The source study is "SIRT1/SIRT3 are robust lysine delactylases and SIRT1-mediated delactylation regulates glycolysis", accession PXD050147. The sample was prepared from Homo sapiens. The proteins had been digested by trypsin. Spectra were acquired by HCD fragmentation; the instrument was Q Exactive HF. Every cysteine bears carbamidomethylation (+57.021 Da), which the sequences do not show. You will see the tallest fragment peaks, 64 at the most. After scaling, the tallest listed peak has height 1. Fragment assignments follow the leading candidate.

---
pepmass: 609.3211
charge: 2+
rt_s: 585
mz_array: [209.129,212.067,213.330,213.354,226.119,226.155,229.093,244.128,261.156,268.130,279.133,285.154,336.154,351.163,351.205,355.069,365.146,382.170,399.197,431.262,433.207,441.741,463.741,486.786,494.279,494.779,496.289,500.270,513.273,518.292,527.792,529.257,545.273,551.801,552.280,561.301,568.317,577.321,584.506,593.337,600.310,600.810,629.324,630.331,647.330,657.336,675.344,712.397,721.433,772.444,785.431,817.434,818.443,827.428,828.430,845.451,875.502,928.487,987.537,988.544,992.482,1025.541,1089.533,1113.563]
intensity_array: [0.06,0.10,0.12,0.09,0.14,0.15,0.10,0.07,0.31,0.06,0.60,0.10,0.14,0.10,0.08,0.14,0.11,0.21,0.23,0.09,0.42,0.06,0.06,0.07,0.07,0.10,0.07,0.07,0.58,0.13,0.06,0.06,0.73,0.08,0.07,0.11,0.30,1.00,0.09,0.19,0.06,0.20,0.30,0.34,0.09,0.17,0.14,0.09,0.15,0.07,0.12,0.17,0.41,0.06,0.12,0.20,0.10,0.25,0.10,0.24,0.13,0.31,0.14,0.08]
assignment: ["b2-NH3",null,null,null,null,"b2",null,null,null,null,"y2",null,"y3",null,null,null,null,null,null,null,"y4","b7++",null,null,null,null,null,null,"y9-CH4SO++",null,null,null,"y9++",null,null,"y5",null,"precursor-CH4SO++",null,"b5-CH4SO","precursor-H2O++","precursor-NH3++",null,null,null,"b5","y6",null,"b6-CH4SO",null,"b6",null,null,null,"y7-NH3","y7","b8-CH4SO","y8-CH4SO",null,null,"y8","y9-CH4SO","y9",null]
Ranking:
- KPM[+15.9949]K[+42.0106]NKPGPY - 99%
Modified residues: oxidation on M3 and acetylation on K4
Calculated mass: 1216.6274 Da
Precursor mass error: +0.2 ppm
Intensity explained: 54%
Backbone bonds with an ion: 8 of 9
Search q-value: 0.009
Organism: Homo sapiens
Termini: one end was not made by the enzyme